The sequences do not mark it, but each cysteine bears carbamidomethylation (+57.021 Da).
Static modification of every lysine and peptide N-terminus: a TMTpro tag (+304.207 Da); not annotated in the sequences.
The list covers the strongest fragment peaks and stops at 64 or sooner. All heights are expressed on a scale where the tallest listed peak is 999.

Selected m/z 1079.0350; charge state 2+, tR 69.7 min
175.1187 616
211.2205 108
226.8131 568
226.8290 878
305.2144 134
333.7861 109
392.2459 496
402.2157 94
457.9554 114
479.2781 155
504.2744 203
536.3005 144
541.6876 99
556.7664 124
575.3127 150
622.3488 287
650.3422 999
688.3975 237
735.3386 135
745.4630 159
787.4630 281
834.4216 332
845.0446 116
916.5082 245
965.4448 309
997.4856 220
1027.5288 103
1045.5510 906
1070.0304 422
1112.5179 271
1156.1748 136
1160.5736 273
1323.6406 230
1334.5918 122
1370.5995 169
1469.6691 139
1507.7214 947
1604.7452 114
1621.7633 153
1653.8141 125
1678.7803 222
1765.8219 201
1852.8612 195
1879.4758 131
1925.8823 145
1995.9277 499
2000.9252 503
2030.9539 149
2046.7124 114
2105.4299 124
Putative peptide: SSGNPSYDEEVLATIDR
Match probability: 99%
Alternative assignments: none close
Formula: C85[13C]7H146N22[15N]2O35; Calculated mass: 2156.0558 Da; Mass error: -0.2 ppm; Intensity explained: 63%; Bond coverage: 13 of 16; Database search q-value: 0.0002; From protein: TonB-like protein (Bd0180, Q6MRB1); Position in protein: 244-260
Fragment assignments:
  175.1187 y1
  504.2744 y4
  575.3127 y5
  688.3975 y6
  787.4630 y7
  916.5082 y8
  1045.5510 y9
  1160.5736 y10
  1323.6406 y11
  1507.7214 y13
  1621.7633 y14
  1678.7803 y15
  1765.8219 y16
  392.2459 b1
  479.2781 b2
  536.3005 b3
  650.3422 b4
  834.4216 b6
  997.4856 b7
  1112.5179 b8
  1370.5995 b10
  1469.6691 b11
  1027.5288 y9-H2O
  1604.7452 y14-NH3
  622.3488 a4
  1070.0304 precursor-H2O^2+
  305.2144 intact tag

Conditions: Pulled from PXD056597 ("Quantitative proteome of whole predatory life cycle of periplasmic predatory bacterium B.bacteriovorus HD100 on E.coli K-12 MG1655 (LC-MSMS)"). The sample material stems from Bdellovibrio bacteriovorus HD100. The digesting enzyme was trypsin. Instrument: Orbitrap Fusion Lumos.